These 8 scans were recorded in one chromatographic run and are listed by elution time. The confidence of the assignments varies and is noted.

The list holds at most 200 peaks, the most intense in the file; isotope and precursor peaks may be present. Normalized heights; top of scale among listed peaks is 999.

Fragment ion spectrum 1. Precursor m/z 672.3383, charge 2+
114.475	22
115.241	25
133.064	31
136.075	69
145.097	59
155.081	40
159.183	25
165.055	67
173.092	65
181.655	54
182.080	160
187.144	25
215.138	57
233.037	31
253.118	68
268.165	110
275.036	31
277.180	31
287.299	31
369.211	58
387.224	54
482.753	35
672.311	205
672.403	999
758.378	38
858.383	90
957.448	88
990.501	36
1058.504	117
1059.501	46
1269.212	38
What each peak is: 182.080 is y1+ | 1058.504 is y10+ | 268.165 is b3-H2O+ | 858.383 is y8+ | 957.448 is y9+ | 136.075 is immonium Y | 253.118 is y2+ | 173.092 is b2+ | 145.097 is a2+ | 369.211 is b4-H2O+ | 215.138 is int(TL) | 387.224 is b4+ | 1059.501 is y10+ isotope | 155.081 is b2-H2O+ | 990.501 is b10+ | 187.144 is int(TL-CO)
Ranked matches:
1. ATLTVDKSSSTAY, firm, 99%
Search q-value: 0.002

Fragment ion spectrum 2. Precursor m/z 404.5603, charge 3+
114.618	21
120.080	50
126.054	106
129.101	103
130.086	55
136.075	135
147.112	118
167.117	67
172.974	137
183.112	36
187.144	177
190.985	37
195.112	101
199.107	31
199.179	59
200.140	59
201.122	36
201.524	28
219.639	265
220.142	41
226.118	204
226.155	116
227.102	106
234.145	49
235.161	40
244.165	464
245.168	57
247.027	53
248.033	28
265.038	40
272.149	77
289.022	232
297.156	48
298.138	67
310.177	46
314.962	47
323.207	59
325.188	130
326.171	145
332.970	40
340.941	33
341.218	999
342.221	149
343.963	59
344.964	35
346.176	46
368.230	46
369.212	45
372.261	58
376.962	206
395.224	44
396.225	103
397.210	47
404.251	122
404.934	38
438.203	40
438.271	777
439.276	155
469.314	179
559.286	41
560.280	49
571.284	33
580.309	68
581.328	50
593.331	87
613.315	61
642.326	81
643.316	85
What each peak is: 341.218 is y3+ | 438.271 is y4+ | 244.165 is y2+ | 219.639 is y4++ | 439.276 is y4+ isotope | 342.221 is y3+ isotope | 326.171 is int(PQ[+0.9840]V) | 136.075 is immonium Y | 147.112 is y1+ | 226.155 is y2-H2O+ | 227.102 is int(PQ[+0.9840]) | 129.101 is y1-H2O+ | 195.112 is int(PP) | 643.316 is b6-H2O+ | 167.117 is int(PP-CO) | 298.138 is b3+ | 323.207 is y3-H2O+ | 245.168 is y2+ isotope | 130.086 is y1-NH3+ | 397.210 is b4+ | 369.212 is a4+ | 220.142 is y4++ isotope | 199.107 is int(PQ[+0.9840]-CO)
Ranked matches:
1. APQ[+0.9840]VYTIPPPK, fair, 75%

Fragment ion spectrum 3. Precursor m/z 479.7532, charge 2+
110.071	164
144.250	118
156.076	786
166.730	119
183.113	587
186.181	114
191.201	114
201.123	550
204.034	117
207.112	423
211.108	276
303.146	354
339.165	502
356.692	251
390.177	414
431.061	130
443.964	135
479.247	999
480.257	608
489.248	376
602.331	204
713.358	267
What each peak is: 156.076 is y1+ | 201.123 is a2+ | 339.165 is b3-H2O+ | 390.177 is y3+ | 489.248 is y4+ | 303.146 is y2+ | 211.108 is b2-H2O+ | 713.358 is y6-NH3+ | 356.692 is y6-H2O++ | 602.331 is y5+ | 110.071 is immonium H
Ranked matches:
1. EVQLVSFH, firm, 99%
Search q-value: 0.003
Protein match: Glutamate--glyoxylate aminotransferase 1 (GGAT1, Q9LR30)

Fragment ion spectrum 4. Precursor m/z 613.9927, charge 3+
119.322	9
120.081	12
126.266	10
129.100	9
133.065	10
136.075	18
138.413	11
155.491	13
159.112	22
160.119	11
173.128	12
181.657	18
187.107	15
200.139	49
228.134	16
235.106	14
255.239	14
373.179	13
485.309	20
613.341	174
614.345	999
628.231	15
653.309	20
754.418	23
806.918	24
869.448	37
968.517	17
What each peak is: 200.139 is a2+ | 869.448 is y9+ | 754.418 is y8+ | 968.517 is y10+ | 228.134 is b2+ | 173.128 is y3++ | 129.100 is y1-H2O+
Ranked matches:
1. NLTVNSELVDGHTGGVVK via the M+1 peak, good, 90%
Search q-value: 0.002

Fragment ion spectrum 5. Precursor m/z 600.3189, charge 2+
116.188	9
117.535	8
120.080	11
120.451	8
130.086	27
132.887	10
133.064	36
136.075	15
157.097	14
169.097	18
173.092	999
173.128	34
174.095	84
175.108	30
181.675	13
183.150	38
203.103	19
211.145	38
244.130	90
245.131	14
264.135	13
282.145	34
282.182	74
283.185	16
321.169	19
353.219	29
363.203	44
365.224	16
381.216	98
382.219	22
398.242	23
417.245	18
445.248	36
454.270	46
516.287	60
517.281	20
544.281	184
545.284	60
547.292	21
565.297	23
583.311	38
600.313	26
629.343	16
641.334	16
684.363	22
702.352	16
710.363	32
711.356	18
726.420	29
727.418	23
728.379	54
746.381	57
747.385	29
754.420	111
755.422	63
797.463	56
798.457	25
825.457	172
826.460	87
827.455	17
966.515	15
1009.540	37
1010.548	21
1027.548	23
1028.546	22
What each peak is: 173.092 is y2+ | 544.281 is int(PPSVY) | 381.216 is int(PPSV) | 244.130 is y3+ | 174.095 is y2+ isotope | 282.182 is int(PLA) | 545.284 is int(PPSVY) isotope | 746.381 is b7+ | 454.270 is y5+ | 183.150 is int(PL-CO) | 211.145 is int(PL) | 583.311 is b6+ | 1009.540 is b10-H2O+ | 445.248 is int(YPLA) | 282.145 is b3-H2O+ | 175.108 is a2+ | 747.385 is b7+ isotope | 565.297 is b6-H2O+ | 1027.548 is b10+ | 382.219 is int(PPSV) isotope | 1028.546 is b10+ isotope | 1010.548 is b10-H2O+ isotope | 203.103 is b2+ | 169.097 is int(AP) | 641.334 is int(PPSVYP) | 283.185 is int(PLA) isotope | 136.075 is immonium Y | 245.131 is y3+ isotope
Ranked matches:
1. TTPPSVYPLAPG, good, 85%
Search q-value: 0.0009

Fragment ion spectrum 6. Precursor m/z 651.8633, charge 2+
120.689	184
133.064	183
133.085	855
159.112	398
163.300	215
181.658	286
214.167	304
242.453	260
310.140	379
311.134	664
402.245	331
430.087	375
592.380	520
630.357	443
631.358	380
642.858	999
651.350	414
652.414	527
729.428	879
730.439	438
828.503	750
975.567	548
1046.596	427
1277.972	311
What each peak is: 642.858 is precursor-H2O++ | 729.428 is y6+ | 828.503 is y7+ | 311.134 is b3-NH3+ | 975.567 is y8+ | 630.357 is y5+ | 1046.596 is y9+ | 402.245 is y3+
Ranked matches:
1. QQAFVVIN[+0.9840]NLR, good, 95%
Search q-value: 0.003

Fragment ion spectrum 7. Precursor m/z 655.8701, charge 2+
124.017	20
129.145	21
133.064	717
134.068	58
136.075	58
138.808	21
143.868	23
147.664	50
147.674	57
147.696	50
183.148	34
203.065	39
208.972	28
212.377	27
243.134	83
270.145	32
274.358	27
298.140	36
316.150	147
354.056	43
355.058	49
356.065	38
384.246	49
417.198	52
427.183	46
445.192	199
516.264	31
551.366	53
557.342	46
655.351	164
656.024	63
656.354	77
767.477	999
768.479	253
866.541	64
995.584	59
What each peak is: 767.477 is y7+ | 768.479 is y7+ isotope | 445.192 is b4+ | 316.150 is b3+ | 243.134 is int(LE) | 866.541 is y8+ | 995.584 is y9+ | 551.366 is int(PIAIR) | 417.198 is a4+ | 384.246 is y7++ | 427.183 is b4-H2O+ | 557.342 is y5+ | 203.065 is b2+ | 298.140 is b3-H2O+
Ranked matches:
1. SDLEVPIAIRPT, good, 90%
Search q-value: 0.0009

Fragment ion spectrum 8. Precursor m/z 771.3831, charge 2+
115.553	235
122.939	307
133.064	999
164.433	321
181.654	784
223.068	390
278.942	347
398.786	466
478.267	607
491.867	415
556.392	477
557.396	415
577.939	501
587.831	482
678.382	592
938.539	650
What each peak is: 938.539 is y8+ | 478.267 is y4+ | 678.382 is y6+
Ranked matches:
1. EEGGETFISLLAM[+15.9949]K via the M+1 peak, tentative, 60%

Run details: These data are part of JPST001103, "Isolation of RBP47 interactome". The sample was taken from Arabidopsis thaliana. Sample conditions: material: leaf; extract: anti-GFP immunoprecipitate, on-bead tryptic digest. The digest was prepared with trypsin. Mass spectrometer: LTQ Orbitrap.